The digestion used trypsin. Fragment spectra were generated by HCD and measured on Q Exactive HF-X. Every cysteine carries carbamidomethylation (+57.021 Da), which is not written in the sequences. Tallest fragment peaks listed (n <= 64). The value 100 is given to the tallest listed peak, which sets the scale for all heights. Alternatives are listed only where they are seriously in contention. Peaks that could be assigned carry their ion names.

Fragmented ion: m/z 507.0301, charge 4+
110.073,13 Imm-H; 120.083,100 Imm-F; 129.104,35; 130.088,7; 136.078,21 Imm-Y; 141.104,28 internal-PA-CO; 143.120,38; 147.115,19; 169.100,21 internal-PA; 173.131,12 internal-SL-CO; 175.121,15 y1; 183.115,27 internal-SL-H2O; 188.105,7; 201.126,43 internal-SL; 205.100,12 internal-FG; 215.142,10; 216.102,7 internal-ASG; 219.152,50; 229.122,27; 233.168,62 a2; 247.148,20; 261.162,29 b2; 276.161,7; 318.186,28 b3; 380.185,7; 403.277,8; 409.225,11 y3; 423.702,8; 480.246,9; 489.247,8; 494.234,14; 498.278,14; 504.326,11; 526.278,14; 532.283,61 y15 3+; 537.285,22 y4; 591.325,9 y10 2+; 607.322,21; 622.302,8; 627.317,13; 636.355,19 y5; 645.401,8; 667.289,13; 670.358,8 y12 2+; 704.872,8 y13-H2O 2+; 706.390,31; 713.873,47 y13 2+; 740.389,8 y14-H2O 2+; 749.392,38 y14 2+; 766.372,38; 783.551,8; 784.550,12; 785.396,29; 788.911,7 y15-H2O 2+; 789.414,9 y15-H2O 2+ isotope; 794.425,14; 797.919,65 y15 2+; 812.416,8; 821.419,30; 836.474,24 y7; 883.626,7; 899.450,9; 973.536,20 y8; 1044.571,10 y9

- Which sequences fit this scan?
  IFGIPASGTHAHSLVQAYR
Probability: 0.99